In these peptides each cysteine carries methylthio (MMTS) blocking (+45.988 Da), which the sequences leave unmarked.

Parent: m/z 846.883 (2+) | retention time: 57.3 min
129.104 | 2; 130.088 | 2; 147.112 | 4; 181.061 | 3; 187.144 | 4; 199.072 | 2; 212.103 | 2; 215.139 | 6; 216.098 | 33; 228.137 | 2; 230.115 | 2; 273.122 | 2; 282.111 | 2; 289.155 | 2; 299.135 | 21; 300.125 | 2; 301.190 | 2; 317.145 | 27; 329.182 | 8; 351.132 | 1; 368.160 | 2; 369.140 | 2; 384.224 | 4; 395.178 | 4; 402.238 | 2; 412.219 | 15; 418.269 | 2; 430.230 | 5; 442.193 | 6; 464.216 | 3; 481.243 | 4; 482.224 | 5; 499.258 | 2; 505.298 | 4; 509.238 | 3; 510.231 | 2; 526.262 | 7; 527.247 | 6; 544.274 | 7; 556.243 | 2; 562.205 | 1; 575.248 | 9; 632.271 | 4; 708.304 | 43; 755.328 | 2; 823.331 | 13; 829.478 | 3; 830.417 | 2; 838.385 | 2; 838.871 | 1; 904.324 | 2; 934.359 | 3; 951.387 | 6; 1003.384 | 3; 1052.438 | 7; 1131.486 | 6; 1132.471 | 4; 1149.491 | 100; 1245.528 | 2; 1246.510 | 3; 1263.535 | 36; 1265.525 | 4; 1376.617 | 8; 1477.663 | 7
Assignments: 147.112 (y1) | 395.178 (y3) | 708.304 (y6) | 823.331 (y7) | 951.387 (y8) | 1052.438 (y9) | 1149.491 (y10) | 575.248 (y10++) | 1263.535 (y11) | 632.271 (y11++) | 1376.617 (y12) | 1477.663 (y13) | 216.098 (b2) | 317.145 (b3) | 430.230 (b4) | 544.274 (b5) | 129.104 (y1-H2O) | 130.088 (y1-NH3) | 934.359 (y8-NH3) | 1131.486 (y10-H2O) | 1132.471 (y10-NH3) | 1245.528 (y11-H2O) | 1246.510 (y11-NH3) | 199.072 (b2-NH3) | 299.135 (b3-H2O) | 412.219 (b4-H2O) | 526.262 (b5-H2O) | 527.247 (b5-NH3) | 402.238 (a4) | 187.144 (internal TL-CO) | 212.103 (internal NP) | 215.139 (internal TL) | 230.115 (internal QT) | 329.182 (internal TLN) | 442.193 (internal PTQD)
Candidates:
1) SQTLNPTQDPSECVK: secure
Modified residues: only the fixed ones; Chemical formula: C68H113N19O27S2; Calculated mass: 1691.7495 Da; Bond coverage: 10 of 14; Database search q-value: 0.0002; Protein match: Solute carrier organic anion transporter family member 1A4 (Slco1a4, O35913); Organism: Rattus norvegicus; Measured neutral mass: 1691.751 Da; Residues the ladder does not order: S1-Q2, P10-E12, C13-V14

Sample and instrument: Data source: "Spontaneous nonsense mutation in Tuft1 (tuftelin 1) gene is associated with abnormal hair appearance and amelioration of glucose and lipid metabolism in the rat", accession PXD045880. The origin of the sample is Rattus norvegicus. Conditions of this sample: strain: BXH6 recombinant inbred; material: liver; genotype: Tuft1 nonsense mutant. The protease here was trypsin. Acquisition details: instrument Orbitrap Exploris 480, fragmentation HCD.